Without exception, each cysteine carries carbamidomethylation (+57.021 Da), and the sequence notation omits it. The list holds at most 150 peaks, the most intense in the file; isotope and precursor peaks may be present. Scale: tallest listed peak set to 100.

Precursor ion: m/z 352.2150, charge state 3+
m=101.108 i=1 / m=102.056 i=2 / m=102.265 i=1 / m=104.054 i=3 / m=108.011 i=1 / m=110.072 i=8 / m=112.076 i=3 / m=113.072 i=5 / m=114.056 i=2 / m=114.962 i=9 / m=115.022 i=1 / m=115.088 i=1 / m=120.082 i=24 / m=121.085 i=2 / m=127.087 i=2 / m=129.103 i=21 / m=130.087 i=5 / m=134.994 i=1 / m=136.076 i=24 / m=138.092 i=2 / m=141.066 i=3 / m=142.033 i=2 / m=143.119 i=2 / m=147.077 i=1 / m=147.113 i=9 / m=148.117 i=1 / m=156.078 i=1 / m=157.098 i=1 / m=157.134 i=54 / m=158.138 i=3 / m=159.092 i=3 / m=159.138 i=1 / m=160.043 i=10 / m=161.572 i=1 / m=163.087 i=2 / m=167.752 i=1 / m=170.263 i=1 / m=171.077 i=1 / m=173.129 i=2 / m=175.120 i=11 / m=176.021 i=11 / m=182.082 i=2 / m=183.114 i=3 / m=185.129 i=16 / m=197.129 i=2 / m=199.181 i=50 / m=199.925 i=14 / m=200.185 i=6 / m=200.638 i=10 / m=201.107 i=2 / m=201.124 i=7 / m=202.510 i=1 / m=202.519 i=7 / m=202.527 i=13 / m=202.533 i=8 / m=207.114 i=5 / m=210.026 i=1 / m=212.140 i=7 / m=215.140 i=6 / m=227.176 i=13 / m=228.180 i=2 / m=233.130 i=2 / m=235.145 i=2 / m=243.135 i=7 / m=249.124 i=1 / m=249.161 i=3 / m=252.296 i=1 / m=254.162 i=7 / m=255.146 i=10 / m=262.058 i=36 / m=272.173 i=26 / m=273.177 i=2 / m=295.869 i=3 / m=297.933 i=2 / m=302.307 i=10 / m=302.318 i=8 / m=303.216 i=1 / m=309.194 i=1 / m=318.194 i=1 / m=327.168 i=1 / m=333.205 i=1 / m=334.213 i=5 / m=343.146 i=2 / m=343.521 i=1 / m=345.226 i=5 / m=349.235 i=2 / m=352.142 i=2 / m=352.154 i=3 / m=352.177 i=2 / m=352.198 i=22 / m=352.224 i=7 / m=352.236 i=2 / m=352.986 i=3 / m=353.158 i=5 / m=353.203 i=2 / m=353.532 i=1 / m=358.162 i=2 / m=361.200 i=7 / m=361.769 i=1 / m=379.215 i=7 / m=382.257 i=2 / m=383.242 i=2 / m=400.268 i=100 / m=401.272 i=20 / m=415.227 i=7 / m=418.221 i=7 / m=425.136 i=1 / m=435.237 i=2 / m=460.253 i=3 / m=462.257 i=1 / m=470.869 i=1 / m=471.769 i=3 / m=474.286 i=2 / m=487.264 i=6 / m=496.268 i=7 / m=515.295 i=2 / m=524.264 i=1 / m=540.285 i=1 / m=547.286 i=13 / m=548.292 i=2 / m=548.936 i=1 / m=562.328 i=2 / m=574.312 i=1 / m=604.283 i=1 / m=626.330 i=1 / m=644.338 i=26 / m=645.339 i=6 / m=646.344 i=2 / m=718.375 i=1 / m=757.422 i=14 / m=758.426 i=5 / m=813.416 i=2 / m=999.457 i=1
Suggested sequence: ALIIEDPRK - 99%
Modifications: none
Theoretical neutral mass: 1053.6182 Da
Matched intensity: 36%
Bond coverage: 7 of 8
Measured neutral mass: 1053.623 Da
Assigned peaks:
ion	m/z
immonium K	101.108
immonium E	102.056
y1-H2O	129.103
y1-NH3	130.087
y1	147.113
y1 M+1	148.117
a2	157.134
a2 M+1	158.138
b2	185.129
y3^2+	200.638
y2	303.216
internal IED	358.162
y6^2+	379.215
y3-H2O	382.257
y3-NH3	383.242
y3	400.268
y3 M+1	401.272
y4	515.295
y5-H2O	626.330
y5	644.338
y5 M+1	645.339
y5 M+2	646.344
y6	757.422
y6 M+1	758.426

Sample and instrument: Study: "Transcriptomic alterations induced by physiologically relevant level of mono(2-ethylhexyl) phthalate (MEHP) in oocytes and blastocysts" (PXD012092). Species sampled: Bos taurus. Experimental condition: material: in vitro matured oocytes (pool of 200). Enzyme used for proteolysis: trypsin. Spectra from Q Exactive.